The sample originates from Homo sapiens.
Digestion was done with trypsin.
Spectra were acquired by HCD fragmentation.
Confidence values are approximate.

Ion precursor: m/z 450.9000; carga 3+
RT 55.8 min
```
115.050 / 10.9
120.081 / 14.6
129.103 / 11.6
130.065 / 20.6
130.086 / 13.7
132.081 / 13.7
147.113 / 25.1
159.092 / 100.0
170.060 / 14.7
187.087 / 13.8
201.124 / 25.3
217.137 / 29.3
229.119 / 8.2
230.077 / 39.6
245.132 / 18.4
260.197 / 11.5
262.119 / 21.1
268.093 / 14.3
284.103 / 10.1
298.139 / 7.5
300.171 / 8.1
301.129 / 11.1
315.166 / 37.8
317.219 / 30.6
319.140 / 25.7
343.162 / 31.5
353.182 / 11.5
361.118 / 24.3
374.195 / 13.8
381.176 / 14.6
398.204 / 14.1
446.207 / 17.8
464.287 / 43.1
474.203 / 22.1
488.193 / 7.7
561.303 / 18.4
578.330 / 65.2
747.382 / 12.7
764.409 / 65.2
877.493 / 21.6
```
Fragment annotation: y1 +K at 147.113, y2 +I at 260.197, y3 +G at 317.219, y4 +F at 464.287, y5 +N at 578.330, y6 +W at 764.409, y7 +L at 877.493, b2 +GG at 115.050, b3 +D at 230.077, b4 +I at 343.162, b5 +M at 474.203, y1-H2O at 129.103, y1-NH3 at 130.086, y6-NH3 at 747.382, y6-NH3++ at 374.195, a4 at 315.166, a5 at 446.207, DI-CO internal at 201.124, IM-CO internal at 217.137, DI internal at 229.119, IM internal at 245.132, NF internal at 262.119, LW internal at 300.171, WN internal at 301.129, NFG internal at 319.140, imm F at 120.081, imm W at 159.092
ID: GGDIMLWNFGIK (prob. 99%)
Molecular formula: C63H95N15O16S
Protein match: DNA damage-binding protein 2 (DDB2, Q92466)
Protein's organism: Homo sapiens
Observed mass: 1349.678 Da